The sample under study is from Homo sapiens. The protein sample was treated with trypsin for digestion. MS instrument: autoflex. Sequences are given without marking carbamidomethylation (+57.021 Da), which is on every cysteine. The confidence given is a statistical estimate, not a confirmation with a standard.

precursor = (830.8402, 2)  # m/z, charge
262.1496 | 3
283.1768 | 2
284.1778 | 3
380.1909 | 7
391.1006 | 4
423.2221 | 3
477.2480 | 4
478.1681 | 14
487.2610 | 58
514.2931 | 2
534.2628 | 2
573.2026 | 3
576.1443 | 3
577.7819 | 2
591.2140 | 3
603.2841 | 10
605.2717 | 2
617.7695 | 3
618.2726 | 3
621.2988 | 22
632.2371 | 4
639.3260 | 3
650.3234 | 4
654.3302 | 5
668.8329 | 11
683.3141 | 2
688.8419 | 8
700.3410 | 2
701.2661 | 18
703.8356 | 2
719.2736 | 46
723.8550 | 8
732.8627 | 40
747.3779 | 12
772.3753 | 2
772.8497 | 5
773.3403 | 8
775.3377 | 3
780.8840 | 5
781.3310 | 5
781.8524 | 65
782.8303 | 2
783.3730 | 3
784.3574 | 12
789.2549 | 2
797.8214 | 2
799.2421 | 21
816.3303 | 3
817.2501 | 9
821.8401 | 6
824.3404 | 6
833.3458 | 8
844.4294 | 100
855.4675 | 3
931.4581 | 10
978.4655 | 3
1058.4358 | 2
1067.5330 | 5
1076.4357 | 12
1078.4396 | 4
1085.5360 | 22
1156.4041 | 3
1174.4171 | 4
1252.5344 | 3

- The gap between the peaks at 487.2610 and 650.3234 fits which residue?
  Observed difference: 163.0624. Matching residue: tyrosine (Y). Residue mass: 163.0633.

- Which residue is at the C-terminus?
  Arginine, written R.

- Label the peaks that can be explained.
  844.43 -> y7; 781.85 -> parent-H3PO4 2+; 487.26 -> y4; 719.27 -> b8-H3PO4; 1085.54 -> y10; 799.24 -> b8-H2O; 478.17 -> b5-H3PO4; 747.38 -> y6; 1076.44 -> b11-H3PO4; 931.46 -> y8; 817.25 -> b8; 821.84 -> parent-H2O 2+; 1067.53 -> y10-H2O; 650.32 -> y5; 1174.42 -> b11; 632.24 -> b7-H3PO4; 1252.53 -> y11; 576.14 -> b5; 1156.40 -> b11-H2O; 618.27 -> y11-H2O 2+ iso1; 816.33 -> b9-H3PO4; 617.77 -> y11-H2O 2+; 262.15 -> y2; 683.31 -> y12 2+; 789.25 -> a8; 534.26 -> y10-H2O 2+; 577.78 -> y11-H3PO4 2+

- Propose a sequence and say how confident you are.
  1. AGS(+79.97)IS(+79.97)PGSPPYPQSR (99%)